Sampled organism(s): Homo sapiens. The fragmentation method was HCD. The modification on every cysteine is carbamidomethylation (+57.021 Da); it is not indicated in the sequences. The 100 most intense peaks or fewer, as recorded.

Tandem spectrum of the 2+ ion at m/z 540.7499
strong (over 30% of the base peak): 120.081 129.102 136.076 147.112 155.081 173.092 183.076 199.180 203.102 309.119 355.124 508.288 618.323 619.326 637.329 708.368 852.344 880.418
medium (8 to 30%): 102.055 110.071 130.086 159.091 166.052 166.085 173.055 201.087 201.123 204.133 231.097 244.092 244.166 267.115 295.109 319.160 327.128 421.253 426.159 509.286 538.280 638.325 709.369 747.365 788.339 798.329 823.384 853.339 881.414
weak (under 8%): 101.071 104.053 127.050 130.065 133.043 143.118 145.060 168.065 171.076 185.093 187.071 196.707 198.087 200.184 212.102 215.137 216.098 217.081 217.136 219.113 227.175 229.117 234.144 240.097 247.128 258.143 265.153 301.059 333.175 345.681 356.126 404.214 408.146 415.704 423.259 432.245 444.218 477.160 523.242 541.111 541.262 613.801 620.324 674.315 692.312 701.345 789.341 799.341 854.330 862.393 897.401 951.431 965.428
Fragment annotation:
  102.055 a1
  120.081 Imm-F
  145.060 internal-GD-CO
  166.085 y1
  173.055 internal-GD
  173.092 a2
  183.076 b2-H2O
  187.071 internal-DA
  201.087 b2
  217.081 internal-ES
  240.097 b3-H2O
  244.092 internal-AGD
  265.153 y2
  345.681 y6-H2O++
  355.124 b4-H2O
  356.126 b4-H2O 13C
  421.253 y3
  426.159 b5-H2O
  444.218 internal-AESR
  508.288 y4
  637.329 y5
  708.368 y6
  709.369 y6 13C
  798.329 b8-H2O
  823.384 y7
  862.393 y8-H2O
  880.418 y8
  881.414 y8 13C
  897.401 b9-H2O
ID: EAGDAESRVF [0.99]
Mods: none; Chemical formula: C45H69N13O18; Monoisotopic mass: 1079.4884 Da; Error: -2.9 ppm; Matched intensity: 46%; Cleavages seen: 8 of 9; Protein match: 14-3-3 protein sigma (SFN, P31947); Taxon: Homo sapiens; Residues the ladder does not order: E1-A2